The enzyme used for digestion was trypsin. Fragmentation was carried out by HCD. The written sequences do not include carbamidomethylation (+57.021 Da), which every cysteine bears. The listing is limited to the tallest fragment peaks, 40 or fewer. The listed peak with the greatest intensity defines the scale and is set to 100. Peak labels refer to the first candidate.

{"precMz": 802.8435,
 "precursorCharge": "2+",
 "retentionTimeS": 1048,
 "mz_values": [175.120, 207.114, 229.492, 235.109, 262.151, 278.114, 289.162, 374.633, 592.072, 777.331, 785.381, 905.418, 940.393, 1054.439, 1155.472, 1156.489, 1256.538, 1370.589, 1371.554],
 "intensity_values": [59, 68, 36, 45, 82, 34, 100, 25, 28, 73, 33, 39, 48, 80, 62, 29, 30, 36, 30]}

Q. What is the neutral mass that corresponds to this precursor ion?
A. Applying (m/z − 1.00728) × 2 yields 1603.672 Da.

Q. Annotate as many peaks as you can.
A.
y1 +R: 175.12
y2 +N: 289.16
y6: 777.33
y7 +Y: 940.39
y8 +N: 1054.44
y9 +T: 1155.47
y10 +T: 1256.54
y11 +N: 1370.59
b2 +AY: 235.11
a2: 207.11
internal YN: 278.11

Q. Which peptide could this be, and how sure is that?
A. {"AYNTTNYCNVDNR": 0.99}

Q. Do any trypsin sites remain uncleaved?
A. No site was missed.

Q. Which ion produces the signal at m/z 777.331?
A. You are looking at y6 at m/z 777.331, which corresponds to the last 6 residues (CNVDNR), charge 1+.